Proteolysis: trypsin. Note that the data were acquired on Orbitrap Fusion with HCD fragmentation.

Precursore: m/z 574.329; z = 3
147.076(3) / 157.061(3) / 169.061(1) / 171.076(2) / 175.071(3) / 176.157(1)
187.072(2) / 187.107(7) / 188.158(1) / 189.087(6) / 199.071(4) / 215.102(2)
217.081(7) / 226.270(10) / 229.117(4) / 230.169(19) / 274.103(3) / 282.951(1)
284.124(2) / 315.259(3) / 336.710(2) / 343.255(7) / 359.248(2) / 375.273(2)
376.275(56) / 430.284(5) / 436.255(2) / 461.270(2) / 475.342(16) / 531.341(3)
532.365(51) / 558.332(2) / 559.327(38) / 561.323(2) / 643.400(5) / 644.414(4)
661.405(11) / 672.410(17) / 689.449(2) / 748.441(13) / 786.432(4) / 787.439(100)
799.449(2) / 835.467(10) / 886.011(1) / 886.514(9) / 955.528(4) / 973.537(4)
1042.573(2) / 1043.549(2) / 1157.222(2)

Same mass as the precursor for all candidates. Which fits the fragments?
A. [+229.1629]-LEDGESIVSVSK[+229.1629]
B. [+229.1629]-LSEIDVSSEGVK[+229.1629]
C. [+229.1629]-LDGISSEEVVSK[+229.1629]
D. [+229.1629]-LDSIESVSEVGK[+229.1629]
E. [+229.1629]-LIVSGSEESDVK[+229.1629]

B - [+229.1629]-LSEIDVSSEGVK[+229.1629]. Number of matched b and y ions: 2 for A, 13 for B, 2 for C, 7 for D and 3 for E.

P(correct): 99%
Marked peaks:
- int(SS-CO), 147.076
- int(SS-H2O), 157.061
- int(EG-H2O), 169.061
- int(SS), 175.071
- int(EG), 187.072
- int(VS), 187.107
- int(SE-CO), 189.087
- int(SE-H2O), 199.071
- int(DV), 215.102
- int(SE), 217.081
- int(ID), 229.117
- intact tag, 230.169
- int(SEG), 274.103
- a1, 315.259
- b1, 343.255
- y1-NH3, 359.248
- y1, 376.275
- b2, 430.284
- y2, 475.342
- y3, 532.365
- b3, 559.327
- y4-H2O, 643.400
- a4, 644.414
- y4, 661.405
- b4, 672.410
- y5, 748.441
- b5, 787.439
- y6, 835.467
- b6, 886.514
- b7-H2O, 955.528
- b7, 973.537